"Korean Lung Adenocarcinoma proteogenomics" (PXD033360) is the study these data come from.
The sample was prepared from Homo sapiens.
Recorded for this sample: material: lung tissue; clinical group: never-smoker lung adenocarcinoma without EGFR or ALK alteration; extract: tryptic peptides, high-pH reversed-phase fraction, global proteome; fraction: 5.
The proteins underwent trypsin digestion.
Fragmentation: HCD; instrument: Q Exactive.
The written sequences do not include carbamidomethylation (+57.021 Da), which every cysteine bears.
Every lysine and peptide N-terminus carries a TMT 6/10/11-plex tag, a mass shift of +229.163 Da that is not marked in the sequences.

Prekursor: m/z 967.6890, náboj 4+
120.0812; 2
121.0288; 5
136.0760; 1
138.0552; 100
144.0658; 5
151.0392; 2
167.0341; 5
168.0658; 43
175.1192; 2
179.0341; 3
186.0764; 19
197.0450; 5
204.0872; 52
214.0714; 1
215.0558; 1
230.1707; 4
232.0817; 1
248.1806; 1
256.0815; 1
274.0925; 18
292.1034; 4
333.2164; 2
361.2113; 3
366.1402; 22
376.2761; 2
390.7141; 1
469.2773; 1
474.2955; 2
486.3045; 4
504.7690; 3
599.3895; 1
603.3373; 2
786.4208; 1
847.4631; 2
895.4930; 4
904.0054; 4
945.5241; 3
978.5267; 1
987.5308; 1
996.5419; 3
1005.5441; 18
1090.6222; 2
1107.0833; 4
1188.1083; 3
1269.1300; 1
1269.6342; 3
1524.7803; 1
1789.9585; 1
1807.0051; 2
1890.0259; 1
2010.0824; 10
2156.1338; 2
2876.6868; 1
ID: MIEN(HexNAc4Hex5Fuc1NeuAc1)GSLSFLPTLR as its M+1 isotope (fairly high)
Explained intensity: 86% | Bond coverage: 7 of 13 | Stretches of unproven order: G5-F9, P11-L13
Annotated peaks:
immonium F	120.0812
oxonium HexNAc fragment	138.0552
oxonium HexNAc fragment	144.0658
oxonium HexNAc-2H2O	168.0658
y1	175.1192
oxonium HexNAc-H2O	186.0764
oxonium HexNAc	204.0872
whole tag	230.1707
oxonium NeuAc-H2O	274.0925
oxonium NeuAc	292.1034
a1	333.2164
b1	361.2113
oxonium HexHexNAc	366.1402
y4-NH3	469.2773
b2	474.2955
y4	486.3045
y5	599.3895
b3	603.3373
Y0 2+	904.0054
Y1 2+	1005.5441
y10	1090.6222
Y2 2+	1107.0833
Y3 2+	1188.1083
Y4 2+	1269.1300
Y4 2+ M+1	1269.6342
Y0	1807.0051
Y1	2010.0824
Y1+Fuc	2156.1338